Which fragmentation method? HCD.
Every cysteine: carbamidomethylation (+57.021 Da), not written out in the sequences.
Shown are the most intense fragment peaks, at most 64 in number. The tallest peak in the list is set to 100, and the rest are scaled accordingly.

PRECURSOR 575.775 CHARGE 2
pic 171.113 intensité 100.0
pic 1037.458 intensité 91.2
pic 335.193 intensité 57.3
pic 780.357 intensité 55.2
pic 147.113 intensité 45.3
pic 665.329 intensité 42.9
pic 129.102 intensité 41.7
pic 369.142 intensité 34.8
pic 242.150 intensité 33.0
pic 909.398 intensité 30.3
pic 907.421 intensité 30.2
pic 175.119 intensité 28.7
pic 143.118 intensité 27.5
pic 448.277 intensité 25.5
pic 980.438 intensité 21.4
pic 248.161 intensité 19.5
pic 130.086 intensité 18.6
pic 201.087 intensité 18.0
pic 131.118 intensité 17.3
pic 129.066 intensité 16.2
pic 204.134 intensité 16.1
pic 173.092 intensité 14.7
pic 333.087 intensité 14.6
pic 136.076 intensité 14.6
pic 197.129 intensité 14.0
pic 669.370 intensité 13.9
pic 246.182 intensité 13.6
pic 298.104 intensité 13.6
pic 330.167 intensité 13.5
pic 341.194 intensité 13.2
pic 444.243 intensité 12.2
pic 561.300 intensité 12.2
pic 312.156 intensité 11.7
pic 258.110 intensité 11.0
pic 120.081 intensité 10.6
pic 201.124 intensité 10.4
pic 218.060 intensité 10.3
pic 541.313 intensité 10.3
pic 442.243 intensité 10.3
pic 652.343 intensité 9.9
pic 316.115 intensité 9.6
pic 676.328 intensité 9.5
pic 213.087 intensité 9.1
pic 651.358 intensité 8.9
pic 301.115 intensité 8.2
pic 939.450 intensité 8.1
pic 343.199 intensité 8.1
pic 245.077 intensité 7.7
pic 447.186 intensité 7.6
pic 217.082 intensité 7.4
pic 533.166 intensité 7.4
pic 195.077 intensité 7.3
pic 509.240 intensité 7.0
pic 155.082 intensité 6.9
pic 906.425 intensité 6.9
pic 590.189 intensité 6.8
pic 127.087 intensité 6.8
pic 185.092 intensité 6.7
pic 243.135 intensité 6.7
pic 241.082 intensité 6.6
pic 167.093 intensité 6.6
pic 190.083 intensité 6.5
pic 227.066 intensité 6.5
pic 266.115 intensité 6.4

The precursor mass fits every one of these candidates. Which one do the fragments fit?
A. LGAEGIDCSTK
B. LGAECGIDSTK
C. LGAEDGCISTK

C - LGAEDGCISTK. Matched b and y ions: 9 for A, 9 for B and 11 for C.

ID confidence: 99%
Fragment assignments: {"129.066": "int(GA)", "129.102": "y1-H2O", "130.086": "y1-NH3", "143.118": "a2", "147.113": "y1", "171.113": "b2", "173.092": "int(AE-CO)", "201.087": "int(AE)", "201.124": "int(IS)", "217.082": "int(ED-CO)", "218.060": "int(GC)", "227.066": "int(ED-H2O)", "242.150": "b3", "245.077": "int(ED)", "248.161": "y2", "258.110": "int(GAE)", "298.104": "int(AED-H2O)", "316.115": "int(AED)", "333.087": "int(DGC)", "335.193": "y3", "448.277": "y4", "665.329": "y6", "780.357": "y7", "909.398": "y8", "980.438": "y9", "1037.458": "y10"}